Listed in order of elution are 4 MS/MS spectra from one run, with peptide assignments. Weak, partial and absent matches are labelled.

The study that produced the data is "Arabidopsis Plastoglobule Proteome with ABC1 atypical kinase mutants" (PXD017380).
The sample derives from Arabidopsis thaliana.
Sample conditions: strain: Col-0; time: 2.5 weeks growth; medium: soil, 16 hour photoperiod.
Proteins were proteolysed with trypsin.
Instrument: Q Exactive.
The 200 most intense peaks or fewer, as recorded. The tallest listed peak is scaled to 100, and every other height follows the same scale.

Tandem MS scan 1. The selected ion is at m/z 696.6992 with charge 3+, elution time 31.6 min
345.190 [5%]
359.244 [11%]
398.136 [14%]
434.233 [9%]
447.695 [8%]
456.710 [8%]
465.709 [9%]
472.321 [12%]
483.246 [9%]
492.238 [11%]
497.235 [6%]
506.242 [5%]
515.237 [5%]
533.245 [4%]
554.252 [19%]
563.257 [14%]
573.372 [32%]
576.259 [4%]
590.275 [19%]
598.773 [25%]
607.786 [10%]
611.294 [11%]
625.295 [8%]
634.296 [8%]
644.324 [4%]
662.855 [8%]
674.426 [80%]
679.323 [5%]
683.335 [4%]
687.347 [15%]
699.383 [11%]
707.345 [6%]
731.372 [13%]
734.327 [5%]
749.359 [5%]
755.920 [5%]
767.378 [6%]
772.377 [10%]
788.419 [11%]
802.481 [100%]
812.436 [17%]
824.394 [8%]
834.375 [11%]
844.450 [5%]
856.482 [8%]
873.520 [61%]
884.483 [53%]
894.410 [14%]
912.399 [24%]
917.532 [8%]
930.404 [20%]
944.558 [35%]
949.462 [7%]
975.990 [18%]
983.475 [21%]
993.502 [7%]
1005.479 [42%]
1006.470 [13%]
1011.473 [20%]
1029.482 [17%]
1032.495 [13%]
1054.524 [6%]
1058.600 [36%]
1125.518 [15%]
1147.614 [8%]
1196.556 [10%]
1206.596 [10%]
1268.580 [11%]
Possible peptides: none found

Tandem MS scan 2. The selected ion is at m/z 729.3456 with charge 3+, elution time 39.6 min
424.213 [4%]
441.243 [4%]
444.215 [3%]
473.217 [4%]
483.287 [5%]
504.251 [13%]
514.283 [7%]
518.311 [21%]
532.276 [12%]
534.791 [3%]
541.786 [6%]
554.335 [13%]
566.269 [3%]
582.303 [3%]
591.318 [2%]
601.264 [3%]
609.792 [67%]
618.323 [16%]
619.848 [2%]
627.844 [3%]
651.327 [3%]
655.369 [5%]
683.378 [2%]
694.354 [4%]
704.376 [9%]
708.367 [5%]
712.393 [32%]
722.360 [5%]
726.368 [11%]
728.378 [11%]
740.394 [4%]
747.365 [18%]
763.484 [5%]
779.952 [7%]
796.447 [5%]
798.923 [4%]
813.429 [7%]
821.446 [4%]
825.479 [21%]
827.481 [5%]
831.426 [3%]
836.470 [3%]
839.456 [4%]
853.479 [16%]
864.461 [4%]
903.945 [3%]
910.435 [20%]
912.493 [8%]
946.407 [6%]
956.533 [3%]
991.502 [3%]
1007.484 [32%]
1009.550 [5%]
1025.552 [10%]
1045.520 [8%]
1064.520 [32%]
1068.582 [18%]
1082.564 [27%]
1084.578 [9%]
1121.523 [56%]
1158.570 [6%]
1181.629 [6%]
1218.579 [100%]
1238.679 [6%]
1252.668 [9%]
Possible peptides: no reliable match

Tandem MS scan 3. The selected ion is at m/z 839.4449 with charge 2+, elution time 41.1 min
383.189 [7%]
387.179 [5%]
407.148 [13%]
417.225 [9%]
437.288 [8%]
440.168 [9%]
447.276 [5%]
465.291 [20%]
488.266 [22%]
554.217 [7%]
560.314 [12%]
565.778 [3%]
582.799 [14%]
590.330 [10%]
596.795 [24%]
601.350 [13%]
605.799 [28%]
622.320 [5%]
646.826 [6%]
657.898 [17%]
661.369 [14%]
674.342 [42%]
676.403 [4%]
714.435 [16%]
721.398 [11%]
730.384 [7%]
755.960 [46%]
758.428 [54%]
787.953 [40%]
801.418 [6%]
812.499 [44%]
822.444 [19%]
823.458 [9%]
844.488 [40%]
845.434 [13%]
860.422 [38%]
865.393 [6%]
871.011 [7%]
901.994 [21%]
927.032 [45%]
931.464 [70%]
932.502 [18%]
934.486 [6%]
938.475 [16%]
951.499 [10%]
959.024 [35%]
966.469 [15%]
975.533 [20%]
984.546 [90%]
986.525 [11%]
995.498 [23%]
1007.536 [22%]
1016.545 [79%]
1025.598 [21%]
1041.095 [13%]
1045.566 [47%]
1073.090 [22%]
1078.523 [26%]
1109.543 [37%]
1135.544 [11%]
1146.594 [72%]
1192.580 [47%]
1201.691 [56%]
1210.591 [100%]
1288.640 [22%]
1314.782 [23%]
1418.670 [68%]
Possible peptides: no reliable match

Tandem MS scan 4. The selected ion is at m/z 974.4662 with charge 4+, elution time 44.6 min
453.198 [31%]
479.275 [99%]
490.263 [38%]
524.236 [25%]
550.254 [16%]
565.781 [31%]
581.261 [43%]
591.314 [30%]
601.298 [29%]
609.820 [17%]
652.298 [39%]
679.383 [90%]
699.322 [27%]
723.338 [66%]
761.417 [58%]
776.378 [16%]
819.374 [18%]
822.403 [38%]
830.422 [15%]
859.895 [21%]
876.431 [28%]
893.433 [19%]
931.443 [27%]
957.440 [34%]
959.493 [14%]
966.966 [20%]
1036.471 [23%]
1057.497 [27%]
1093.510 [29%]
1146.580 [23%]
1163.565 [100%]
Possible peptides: unassigned